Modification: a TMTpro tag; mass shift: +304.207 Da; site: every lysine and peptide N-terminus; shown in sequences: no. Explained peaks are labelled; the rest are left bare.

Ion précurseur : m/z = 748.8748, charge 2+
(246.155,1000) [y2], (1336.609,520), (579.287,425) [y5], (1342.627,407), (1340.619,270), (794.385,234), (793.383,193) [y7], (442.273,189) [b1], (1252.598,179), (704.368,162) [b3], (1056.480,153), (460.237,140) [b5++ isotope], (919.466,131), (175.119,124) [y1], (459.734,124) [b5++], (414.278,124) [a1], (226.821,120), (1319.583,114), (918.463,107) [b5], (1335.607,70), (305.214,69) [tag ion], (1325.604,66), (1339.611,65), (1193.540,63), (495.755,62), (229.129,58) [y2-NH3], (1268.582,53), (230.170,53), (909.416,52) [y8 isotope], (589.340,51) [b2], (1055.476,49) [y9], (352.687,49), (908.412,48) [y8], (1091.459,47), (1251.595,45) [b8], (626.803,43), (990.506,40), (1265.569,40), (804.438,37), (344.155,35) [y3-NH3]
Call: HFDVDAFDAR [0.99]
Mods: only the fixed ones; Formula: C61[13C]7H98N16[15N]2O20; Calculated monoisotopic mass: 1495.7380 Da; Precursor mass error: -2.0 ppm; Explained intensity: 52%; Bonds covered: 6 of 9; Precursor neutral mass: 1495.735 Da

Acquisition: The protease used was trypsin. Instrument | Orbitrap Fusion Lumos.